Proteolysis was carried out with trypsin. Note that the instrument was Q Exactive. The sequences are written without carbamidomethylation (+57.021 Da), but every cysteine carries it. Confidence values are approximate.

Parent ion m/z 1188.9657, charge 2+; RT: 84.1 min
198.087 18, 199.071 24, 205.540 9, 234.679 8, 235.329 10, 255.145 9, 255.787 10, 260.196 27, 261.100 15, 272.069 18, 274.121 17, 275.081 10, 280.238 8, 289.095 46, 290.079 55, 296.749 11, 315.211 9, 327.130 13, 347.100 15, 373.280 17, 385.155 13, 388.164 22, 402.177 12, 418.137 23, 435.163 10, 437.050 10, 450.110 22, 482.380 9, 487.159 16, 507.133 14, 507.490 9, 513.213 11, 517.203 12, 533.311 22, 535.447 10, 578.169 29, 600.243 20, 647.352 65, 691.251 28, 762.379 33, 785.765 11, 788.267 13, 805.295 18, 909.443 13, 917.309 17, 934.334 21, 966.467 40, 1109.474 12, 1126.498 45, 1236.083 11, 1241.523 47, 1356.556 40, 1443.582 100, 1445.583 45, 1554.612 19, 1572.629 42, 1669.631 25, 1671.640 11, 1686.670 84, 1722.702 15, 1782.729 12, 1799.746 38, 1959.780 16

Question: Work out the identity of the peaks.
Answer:
* 260.196 = y2
* 373.280 = y3
* 533.311 = y4
* 647.352 = y5
* 762.379 = y6
* 909.443 = y7
* 966.467 = y8
* 1126.498 = y9
* 1241.523 = y10
* 1356.556 = y11
* 1443.582 = y12
* 1572.629 = y13
* 1686.670 = y14
* 1799.746 = y15
* 1959.780 = y16
* 289.095 = b3
* 418.137 = b4
* 578.169 = b5
* 691.251 = b6
* 805.295 = b7
* 934.334 = b8
* 1109.474 = y9-17
* 1554.612 = y13-18
* 1669.631 = y14-17
* 1782.729 = y15-17
* 788.267 = b7-17
* 917.309 = b8-17
* 261.100 = a3
* 272.069 = internal-CE-18
* 274.121 = internal-CL
* 275.081 = internal-NC
* 290.079 = internal-CE
* 347.100 = internal-GCE
* 388.164 = internal-CLN
* 450.110 = internal-CEC
* 507.133 = internal-GCEC
* 517.203 = internal-ECLN

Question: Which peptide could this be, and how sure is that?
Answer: AGCECLNESDDCGFDNCLIK
Confidence: high